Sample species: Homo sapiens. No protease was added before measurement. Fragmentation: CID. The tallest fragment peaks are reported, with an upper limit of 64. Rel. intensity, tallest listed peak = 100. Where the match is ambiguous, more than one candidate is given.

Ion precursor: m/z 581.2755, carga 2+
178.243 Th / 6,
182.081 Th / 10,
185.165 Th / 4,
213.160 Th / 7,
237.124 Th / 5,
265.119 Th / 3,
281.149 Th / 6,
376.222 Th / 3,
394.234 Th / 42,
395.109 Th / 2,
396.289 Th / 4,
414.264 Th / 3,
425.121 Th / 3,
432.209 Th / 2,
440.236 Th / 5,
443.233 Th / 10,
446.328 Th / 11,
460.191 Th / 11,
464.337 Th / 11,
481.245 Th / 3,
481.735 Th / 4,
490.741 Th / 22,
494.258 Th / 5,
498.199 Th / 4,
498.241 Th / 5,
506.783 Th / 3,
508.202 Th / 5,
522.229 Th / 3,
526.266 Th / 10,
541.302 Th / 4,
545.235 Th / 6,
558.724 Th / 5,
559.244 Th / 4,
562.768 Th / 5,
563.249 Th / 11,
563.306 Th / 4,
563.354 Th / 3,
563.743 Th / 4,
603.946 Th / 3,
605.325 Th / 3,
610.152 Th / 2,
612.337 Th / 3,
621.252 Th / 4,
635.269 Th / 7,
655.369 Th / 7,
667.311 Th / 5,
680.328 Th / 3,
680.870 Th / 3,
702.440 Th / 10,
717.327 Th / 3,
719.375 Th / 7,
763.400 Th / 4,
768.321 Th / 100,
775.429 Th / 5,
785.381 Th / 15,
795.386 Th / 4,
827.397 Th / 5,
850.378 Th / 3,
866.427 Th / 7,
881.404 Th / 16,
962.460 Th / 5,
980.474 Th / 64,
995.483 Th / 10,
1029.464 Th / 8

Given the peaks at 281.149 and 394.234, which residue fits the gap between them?
Observed 113.085, residue mass 113.084, matched to leucine or isoleucine (L/I).

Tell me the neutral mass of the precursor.
1160.536 Da, where the mass equals 2 times (m/z − 1.00728).

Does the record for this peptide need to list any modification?
No, none.

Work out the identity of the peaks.
182.081 (y(1)), 281.149 (y(2)), 394.234 (y(3)), 541.302 (y(4)), 612.337 (y(5)), 621.252 (b(5)), 768.321 (b(6)), 881.404 (b(7)), 980.474 (b(8)), 376.222 (y(3)-H2O), 962.460 (b(8)-H2O), 185.165 (int(LV-CO)), 213.160 (int(LV))

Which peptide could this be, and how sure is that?
EEYQAFLVY
Probability: 99%

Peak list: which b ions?
b5, b6, b7 and b8.